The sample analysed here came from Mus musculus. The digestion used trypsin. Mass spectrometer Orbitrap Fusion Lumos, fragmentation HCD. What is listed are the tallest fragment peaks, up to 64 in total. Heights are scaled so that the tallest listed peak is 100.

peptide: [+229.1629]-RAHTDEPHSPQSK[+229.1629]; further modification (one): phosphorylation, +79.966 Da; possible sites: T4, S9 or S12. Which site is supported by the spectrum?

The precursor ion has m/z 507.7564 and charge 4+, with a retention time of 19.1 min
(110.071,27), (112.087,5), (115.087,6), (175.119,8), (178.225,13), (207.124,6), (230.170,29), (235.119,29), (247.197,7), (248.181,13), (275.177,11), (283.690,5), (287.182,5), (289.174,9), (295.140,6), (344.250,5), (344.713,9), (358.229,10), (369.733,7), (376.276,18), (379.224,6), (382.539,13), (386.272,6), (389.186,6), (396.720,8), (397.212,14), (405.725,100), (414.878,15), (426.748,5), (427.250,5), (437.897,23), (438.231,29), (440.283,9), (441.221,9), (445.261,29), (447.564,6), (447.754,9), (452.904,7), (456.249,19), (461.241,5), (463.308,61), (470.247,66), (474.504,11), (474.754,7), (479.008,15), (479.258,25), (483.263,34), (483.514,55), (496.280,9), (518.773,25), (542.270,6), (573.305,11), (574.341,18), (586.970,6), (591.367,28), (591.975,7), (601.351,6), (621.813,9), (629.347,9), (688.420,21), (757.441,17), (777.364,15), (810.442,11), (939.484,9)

A modification at S9 accounts for y2+ at 463.308, y3+ at 591.367 and y4+ at 688.420, whereas one at S12 does not. Agreement with b5++ at 405.725, b6++ at 470.247 and b7++ at 518.773 is found for S9 but not for T4. The residue carrying it is S9: [+229.1629]-RAHTDEPHS[+79.9663]PQSK[+229.1629].

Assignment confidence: confident
Fragment assignments: y1+ (376.276), y2+ (463.308), y3+ (591.367), y4+ (688.420), y4++ (344.713), b1+ (386.272), b5+ (810.442), b5++ (405.725), b6+ (939.484), b6++ (470.247), b7++ (518.773), y3-NH3+ (574.341), y3-H2O++ (287.182), y5-H3PO4+ (757.441), y5-H3PO4++ (379.224), y6-H3PO4++ (447.754), y7-H3PO4++ (496.280), b2-NH3+ (440.283), b3-NH3++ (289.174), b5-H2O++ (396.720), b5-NH3++ (397.212), b6-H2O++ (461.241), b9-H3PO4++ (621.813), precursor-H3PO4++++ (483.263), internal PH-CO (207.124), internal PH (235.119), immonium H (110.071), immonium R-NH3 (112.087), tag ion (230.170), precursor-H3PO4++++ M+1 (483.514)